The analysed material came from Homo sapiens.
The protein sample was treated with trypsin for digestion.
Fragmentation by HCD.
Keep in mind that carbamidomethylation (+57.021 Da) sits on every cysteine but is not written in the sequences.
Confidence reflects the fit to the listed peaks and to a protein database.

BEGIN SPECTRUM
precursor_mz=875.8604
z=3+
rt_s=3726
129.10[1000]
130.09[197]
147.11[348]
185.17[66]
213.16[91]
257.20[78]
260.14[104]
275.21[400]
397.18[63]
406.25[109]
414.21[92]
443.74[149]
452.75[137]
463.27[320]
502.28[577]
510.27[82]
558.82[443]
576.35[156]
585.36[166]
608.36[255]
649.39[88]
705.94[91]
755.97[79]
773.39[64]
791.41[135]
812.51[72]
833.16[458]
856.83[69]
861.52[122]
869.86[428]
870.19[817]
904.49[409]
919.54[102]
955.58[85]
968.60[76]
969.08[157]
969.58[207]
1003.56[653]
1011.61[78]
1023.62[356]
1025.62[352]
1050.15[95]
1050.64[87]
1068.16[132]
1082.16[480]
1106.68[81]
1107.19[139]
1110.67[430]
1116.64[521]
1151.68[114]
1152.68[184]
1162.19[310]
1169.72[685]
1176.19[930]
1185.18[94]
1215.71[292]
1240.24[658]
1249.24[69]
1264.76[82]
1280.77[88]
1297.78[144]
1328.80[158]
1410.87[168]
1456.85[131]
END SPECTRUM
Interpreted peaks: [(147.11, "y1"), (275.21, "y2"), (406.25, "y3"), (463.27, "y4"), (576.35, "y5"), (1169.72, "y10"), (585.36, "y10(2+)"), (1297.78, "y11"), (649.39, "y11(2+)"), (1410.87, "y12"), (705.94, "y12(2+)"), (968.60, "y17(2+)"), (1050.15, "y18(2+)"), (1106.68, "y19(2+)"), (414.21, "b4"), (791.41, "b7"), (904.49, "b8"), (452.75, "b8(2+)"), (1003.56, "b9"), (502.28, "b9(2+)"), (1116.64, "b10"), (558.82, "b10(2+)"), (1215.71, "b11"), (608.36, "b11(2+)"), (1328.80, "b12"), (1456.85, "b13"), (919.54, "b16(2+)"), (969.08, "b17(2+)"), (1025.62, "b18(2+)"), (1082.16, "b19(2+)"), (1110.67, "b20(2+)"), (1176.19, "b21(2+)"), (1240.24, "b22(2+)"), (129.10, "y1-18"), (130.09, "y1-17"), (257.20, "y2-18"), (397.18, "b4-17"), (510.27, "b5-17"), (773.39, "b7-18"), (443.74, "b8-18(2+)"), (869.86, "precursor-18(3+)"), (870.19, "precursor-17(3+)"), (185.17, "int. LV-28"), (213.16, "int. LV"), (260.14, "int. MK"), (969.58, "b17(2+) 13C"), (1107.19, "y19(2+) 13C")]
Proposed sequence: [Acetyl]-GASRLYTLVLVLQPQRVLLGMKK - 99%
Mods: acetylation on the N-terminus; Chemical formula: C120H209N33O30S; Monoisotopic mass: 2624.5564 Da; Backbone bonds with an ion: 17 of 22; Protein match: Oxidized purine nucleoside triphosphate hydrolase (NUDT1, P36639); Taxon: Homo sapiens